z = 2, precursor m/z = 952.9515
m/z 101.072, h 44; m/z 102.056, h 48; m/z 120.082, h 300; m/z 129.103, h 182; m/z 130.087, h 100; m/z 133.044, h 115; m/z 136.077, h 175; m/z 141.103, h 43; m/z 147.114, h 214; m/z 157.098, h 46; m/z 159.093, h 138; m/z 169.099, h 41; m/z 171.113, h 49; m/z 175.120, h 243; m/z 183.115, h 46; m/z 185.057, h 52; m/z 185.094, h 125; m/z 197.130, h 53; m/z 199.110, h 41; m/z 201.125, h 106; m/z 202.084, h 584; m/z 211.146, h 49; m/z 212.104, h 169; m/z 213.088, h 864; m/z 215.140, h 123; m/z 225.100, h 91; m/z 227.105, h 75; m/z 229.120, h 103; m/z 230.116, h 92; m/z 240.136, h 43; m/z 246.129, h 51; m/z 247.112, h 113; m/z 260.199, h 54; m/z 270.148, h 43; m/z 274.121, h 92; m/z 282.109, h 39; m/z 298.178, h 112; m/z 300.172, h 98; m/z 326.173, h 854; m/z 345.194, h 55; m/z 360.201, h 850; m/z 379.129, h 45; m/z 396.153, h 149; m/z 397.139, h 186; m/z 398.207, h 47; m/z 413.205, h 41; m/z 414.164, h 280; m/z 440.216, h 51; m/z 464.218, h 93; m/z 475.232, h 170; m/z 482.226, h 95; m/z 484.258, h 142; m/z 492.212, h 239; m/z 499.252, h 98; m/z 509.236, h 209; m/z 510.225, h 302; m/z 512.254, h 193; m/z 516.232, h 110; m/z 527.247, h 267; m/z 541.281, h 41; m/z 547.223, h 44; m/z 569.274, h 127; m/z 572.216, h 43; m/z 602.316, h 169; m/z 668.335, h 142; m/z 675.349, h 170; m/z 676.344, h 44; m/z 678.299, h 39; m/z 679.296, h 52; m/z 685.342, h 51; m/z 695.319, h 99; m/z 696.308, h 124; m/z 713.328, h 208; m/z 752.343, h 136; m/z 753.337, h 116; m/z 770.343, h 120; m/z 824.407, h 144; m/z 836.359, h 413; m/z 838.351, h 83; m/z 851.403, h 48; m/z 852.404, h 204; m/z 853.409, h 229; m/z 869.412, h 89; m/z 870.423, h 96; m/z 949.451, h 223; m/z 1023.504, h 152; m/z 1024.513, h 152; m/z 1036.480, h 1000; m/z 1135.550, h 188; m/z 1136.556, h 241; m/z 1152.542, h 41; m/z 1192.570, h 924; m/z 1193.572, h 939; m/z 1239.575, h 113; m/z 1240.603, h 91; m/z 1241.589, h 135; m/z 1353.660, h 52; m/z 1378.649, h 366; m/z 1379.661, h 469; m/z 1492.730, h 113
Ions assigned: y9 at 1036.48, y11 M+1 at 1193.57, y11 at 1192.57, int(PDL) at 326.17, b2 at 202.08, y12 M+1 at 1379.66, y7 at 836.36, y12 at 1378.65, b5-NH3 at 510.23, b4 at 414.16, b5 at 527.25, y1 at 175.12, y10 M+1 at 1136.56, y8 at 949.45, b5-H2O at 509.24, b6 at 713.33, y15++ at 852.40, int(PDLW) at 512.25, y10 at 1135.55, b4-NH3 at 397.14, y8++ at 475.23, b4-H2O at 396.15, immonium W at 159.09, b7-H2O at 752.34, int(PDLWG) at 569.27, b6-NH3 at 696.31, b7 at 770.34, immonium C(cam) at 133.04, b6-H2O at 695.32, a5 at 499.25, b8 M+1 at 870.42, b8 at 869.41, b2-NH3 at 185.06, int(NPDL) at 440.22, b8-H2O at 851.40, b3-NH3 at 282.11
Peptide candidates: {"SNPDLWGVSLC[Carbamidomethyl]TVDGQ[Deamidated]R": "confident"}
Modified residues: carbamidomethylation on C11 and deamidation on Q16
Molecular formula: C80H125N23O29S
Explained intensity: 56%
Bond coverage: 9 of 16
Protein's organism: Homo sapiens
Precursor neutral mass: 1903.888 Da

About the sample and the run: Organism: Homo sapiens. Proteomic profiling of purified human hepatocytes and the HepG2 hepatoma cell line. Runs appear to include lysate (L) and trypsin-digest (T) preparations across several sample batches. Recorded for this sample: method: Q Exactive, LC-MS/MS. The digestion used trypsin. Fragmentation mode: HCD.